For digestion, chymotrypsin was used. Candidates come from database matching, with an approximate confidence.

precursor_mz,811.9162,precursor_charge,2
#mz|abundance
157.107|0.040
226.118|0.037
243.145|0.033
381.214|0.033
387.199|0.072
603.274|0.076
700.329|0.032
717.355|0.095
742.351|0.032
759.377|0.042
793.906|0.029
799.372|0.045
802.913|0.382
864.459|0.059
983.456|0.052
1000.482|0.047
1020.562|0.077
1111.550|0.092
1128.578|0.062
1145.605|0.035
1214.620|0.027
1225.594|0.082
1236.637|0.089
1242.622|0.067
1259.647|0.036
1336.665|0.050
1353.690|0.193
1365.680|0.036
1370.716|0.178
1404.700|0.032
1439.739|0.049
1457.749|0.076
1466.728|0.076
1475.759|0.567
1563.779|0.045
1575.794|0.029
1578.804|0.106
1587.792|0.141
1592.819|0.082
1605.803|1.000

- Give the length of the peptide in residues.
  14 residues long.

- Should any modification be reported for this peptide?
  Modifications to report: none.

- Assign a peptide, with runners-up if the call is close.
    RTESERGPSKNKSF (0.99)

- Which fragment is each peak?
  243.15 (int KN), 381.21 (y_3), 387.20 (b_3), 603.27 (b_5), 742.35 (b_6-NH3), 759.38 (b_6), 799.37 (b_7-NH3), 802.91 (precursor-H2O^2), 864.46 (y_8), 983.46 (b_9-NH3), 1000.48 (b_9), 1020.56 (y_9), 1111.55 (b_10-NH3), 1128.58 (b_10), 1214.62 (a_11), 1225.59 (b_11-NH3), 1236.64 (y_11), 1242.62 (b_11), 1353.69 (b_12-NH3), 1365.68 (y_12), 1370.72 (b_12), 1439.74 (b_13-H2O), 1457.75 (b_13), 1466.73 (y_13)